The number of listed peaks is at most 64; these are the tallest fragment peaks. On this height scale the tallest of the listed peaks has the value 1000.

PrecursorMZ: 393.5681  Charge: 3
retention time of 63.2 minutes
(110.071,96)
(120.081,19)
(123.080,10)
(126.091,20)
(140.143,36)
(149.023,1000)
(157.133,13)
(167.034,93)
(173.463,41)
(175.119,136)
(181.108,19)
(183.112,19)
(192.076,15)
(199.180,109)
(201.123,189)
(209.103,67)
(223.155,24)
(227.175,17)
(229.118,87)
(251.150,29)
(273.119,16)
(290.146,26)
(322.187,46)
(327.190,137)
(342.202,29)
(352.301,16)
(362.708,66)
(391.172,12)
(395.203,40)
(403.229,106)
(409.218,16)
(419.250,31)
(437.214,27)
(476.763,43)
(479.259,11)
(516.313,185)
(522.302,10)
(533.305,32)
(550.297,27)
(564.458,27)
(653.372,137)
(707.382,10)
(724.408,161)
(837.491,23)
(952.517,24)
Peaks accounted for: 175.12: y1 +R, 290.15: y2 +D, 403.23: y3 +L, 516.31: y4 +L, 653.37: y5 +H, 327.19: y5^2+, 724.41: y6 +A, 362.71: y6^2+, 837.49: y7 +I, 419.25: y7^2+, 952.52: y8 +D, 476.76: y8^2+, 533.31: y9^2+ +L, 227.18: b2 +IL, 342.20: b3 +D, 273.12: y2-NH3, 707.38: y6-NH3, 199.18: a2, 181.11: internal AH-CO, 201.12: internal LD-CO, 209.10: internal AH, 223.16: internal HL-CO, 229.12: internal LD, 251.15: internal HL, 322.19: internal IAH, 437.21: internal DIAH, 479.26: internal HLLD, 110.07: immonium H
Candidates, best first:
1) ILDIAHLLDR (prob. 99%)
Modifications: none | Calculated mass: 1177.6819 Da | Explained intensity: 57% | Bond coverage: 9 of 9 | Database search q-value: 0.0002 | Precursor neutral mass: 1177.682 Da | Order not shown by the fragments: none

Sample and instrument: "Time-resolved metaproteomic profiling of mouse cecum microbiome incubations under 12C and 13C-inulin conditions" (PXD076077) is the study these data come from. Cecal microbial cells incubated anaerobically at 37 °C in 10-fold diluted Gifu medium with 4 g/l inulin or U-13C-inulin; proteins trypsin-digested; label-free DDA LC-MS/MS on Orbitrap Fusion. Enzymatic digestion was performed using trypsin. The fragmentation method was HCD, and the measurements were made on Orbitrap Fusion.